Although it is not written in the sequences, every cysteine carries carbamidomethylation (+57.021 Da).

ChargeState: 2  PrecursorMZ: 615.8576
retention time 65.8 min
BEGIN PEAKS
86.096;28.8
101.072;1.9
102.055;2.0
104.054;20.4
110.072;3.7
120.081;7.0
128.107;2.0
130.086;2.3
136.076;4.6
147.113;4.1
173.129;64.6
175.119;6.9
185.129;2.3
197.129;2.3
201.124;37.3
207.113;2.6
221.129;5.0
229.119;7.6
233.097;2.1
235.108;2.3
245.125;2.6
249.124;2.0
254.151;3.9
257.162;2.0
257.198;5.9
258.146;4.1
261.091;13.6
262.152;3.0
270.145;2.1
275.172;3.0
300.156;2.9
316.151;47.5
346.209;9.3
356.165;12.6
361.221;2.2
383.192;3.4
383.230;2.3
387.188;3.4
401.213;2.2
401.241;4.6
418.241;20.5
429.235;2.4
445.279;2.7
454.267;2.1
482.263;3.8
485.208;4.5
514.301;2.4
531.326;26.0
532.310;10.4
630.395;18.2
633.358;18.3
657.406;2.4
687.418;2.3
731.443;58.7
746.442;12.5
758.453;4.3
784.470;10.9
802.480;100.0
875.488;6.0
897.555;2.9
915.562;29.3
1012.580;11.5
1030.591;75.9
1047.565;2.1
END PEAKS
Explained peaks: 175.119 = y1, 262.152 = y2, 361.221 = y3, 418.241 = y4, 531.326 = y5, 630.395 = y6, 731.443 = y7, 802.480 = y8, 915.562 = y9, 1030.591 = y10, 201.124 = b2, 316.151 = b3, 429.235 = b4, 245.125 = y2-NH3, 401.213 = y4-NH3, 514.301 = y5-NH3, 784.470 = y8-H2O, 897.555 = y9-H2O, 1012.580 = y10-H2O, 482.263 = b5-H2O, 173.129 = a2, 401.241 = a4, 185.129 = internal IA, 229.119 = internal ID, 300.156 = internal DIA, 86.096 = L/I immonium
Sequence: SIDIATVLGVSR
Est. probability: 0.99
Other possibilities: none
Molecular formula: C53H95N15O18
Calculated mass: 1229.6980 Da
Error: +2.2 ppm
Matched intensity: 74%
Backbone bonds with an ion: 10 of 11
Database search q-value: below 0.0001

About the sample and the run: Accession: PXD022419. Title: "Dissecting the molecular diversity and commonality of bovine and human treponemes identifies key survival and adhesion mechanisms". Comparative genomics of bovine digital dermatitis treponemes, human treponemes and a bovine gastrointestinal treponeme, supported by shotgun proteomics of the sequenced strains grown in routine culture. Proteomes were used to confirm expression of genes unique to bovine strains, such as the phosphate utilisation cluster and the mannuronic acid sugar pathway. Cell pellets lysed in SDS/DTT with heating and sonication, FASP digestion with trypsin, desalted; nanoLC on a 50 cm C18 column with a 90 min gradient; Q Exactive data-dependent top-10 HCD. Sample conditions: organism: Treponema phagedenis; material: cell pellet. Protein digestion was performed with trypsin. For these measurements the instrument was Q Exactive.